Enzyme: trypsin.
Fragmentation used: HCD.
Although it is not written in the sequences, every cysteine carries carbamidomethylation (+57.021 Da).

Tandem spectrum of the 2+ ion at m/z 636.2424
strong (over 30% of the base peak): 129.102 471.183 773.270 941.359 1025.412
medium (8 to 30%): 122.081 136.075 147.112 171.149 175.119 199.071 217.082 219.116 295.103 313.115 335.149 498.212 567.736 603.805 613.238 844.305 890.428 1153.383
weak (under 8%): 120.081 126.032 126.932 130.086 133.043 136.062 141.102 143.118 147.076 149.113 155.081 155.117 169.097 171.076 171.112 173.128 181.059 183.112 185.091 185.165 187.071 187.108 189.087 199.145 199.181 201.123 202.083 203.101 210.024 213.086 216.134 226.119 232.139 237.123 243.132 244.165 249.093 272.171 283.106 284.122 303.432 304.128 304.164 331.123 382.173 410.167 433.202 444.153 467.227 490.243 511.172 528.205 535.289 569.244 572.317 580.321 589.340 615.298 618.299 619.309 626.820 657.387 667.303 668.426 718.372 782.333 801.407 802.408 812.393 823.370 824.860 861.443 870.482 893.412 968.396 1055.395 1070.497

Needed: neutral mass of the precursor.
Multiplying (m/z − 1.00728) by 2 gives a neutral mass of 1270.470 Da.

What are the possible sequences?
ESNPACDYCR (99%)

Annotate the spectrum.
m/z 133.043: imm C(cam)
m/z 136.075: imm Y
m/z 141.102: internal-PA-CO
m/z 169.097: internal-PA
m/z 175.119: y1
m/z 189.087: a2
m/z 199.071: b2-H2O
m/z 202.083: internal-SN
m/z 217.082: b2
m/z 313.115: b3-H2O
m/z 331.123: b3
m/z 335.149: y2
m/z 410.167: b4-H2O
m/z 444.153: internal-PACD
m/z 471.183: y7 2+
m/z 498.212: y3
m/z 528.205: y8 2+
m/z 613.238: y4
m/z 773.270: y5
m/z 844.305: y6
m/z 941.359: y7
m/z 1055.395: y8

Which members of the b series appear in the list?
b2 and b3.

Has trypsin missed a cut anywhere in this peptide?
It has none.